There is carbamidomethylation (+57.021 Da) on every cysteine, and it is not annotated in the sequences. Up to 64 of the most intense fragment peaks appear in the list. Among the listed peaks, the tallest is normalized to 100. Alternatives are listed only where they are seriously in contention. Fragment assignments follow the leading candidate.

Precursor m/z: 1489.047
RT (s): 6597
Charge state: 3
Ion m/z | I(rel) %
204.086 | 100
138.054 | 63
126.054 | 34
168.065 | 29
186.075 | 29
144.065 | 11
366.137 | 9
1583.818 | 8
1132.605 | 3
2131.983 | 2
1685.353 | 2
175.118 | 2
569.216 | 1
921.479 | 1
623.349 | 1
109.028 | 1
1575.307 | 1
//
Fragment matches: -
Candidate: no reliable match

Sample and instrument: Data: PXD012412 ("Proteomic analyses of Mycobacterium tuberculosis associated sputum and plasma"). Organisms in this study: Mycobacterium tuberculosis and Homo sapiens. Proteomic survey of sputum and blood plasma from people with active tuberculosis, latent tuberculosis and healthy individuals, aiming to find biomarkers that distinguish infection outcomes. The sample: extract: FASP tryptic digest. The proteins had been digested by trypsin. Which instrument and fragmentation? Q Exactive and HCD.